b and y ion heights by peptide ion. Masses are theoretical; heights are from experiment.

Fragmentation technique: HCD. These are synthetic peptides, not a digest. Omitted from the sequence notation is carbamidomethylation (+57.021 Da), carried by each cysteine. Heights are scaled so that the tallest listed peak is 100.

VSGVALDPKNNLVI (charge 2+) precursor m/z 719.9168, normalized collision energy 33
x=132.102 y=12 y1, x=187.108 y=32 b2, x=231.170 y=43 y2, x=244.129 y=79 b3, x=343.198 y=41 b4, x=414.235 y=29 b5
x=491.272 y=2 b10++, x=527.319 y=20 b6, x=548.293 y=33 b11++, x=604.835 y=22 b12++, x=642.346 y=22 b7, x=654.370 y=8 b13++
x=700.435 y=4 y6, x=797.488 y=100 y7, x=867.493 y=8 b9, x=912.515 y=14 y8, x=981.536 y=7 b10, x=1025.599 y=10 y9
x=1095.579 y=44 b11, x=1096.636 y=31 y10, x=1208.663 y=35 b12, x=1252.726 y=3 y12, x=1307.732 y=4 b13

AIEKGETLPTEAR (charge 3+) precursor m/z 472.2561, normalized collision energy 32
x=175.119 y=6 y1, x=185.128 y=8 b2, x=246.156 y=21 y2, x=287.153 y=46 y5++, x=314.171 y=2 b3, x=314.669 y=1 b6++
x=343.695 y=1 y6++, x=365.193 y=1 b7++, x=375.199 y=10 y3, x=442.266 y=2 b4, x=476.246 y=32 y4, x=499.287 y=2 b5
x=551.299 y=1 y10++, x=573.299 y=100 y5, x=585.306 y=1 b11++, x=615.820 y=1 y11++, x=628.330 y=6 b6, x=672.362 y=1 y12++
x=686.383 y=2 y6, x=729.378 y=20 b7, x=787.431 y=1 y7, x=842.462 y=3 b8, x=916.473 y=1 y8, x=973.495 y=2 y9

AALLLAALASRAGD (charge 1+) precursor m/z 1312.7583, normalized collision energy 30
x=256.166 y=22 b3, x=369.250 y=29 b4, x=482.334 y=36 b5, x=553.371 y=48 b6, x=624.408 y=100 b7, x=737.492 y=41 b8
x=760.395 y=18 y8, x=808.529 y=29 b9, x=1051.662 y=50 b11, x=1179.721 y=50 b13

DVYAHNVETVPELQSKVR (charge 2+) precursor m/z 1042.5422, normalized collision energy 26
x=175.119 y=10 y1, x=215.103 y=2 b2, x=274.187 y=2 y2, x=378.166 y=11 b3, x=449.203 y=6 b4, x=489.314 y=5 y4
x=586.262 y=30 b5, x=617.373 y=5 y5, x=700.305 y=30 b6, x=730.457 y=8 y6, x=749.915 y=5 y13++, x=799.373 y=40 b7
x=818.444 y=63 y14++, x=853.963 y=32 y15++, x=928.416 y=21 b8, x=935.495 y=35 y16++, x=956.552 y=100 y8, x=985.029 y=27 y17++
x=1029.464 y=9 b9, x=1055.621 y=16 y9, x=1128.532 y=28 b10, x=1156.668 y=22 y10, x=1285.711 y=30 y11, x=1384.779 y=11 y12
x=1498.822 y=9 y13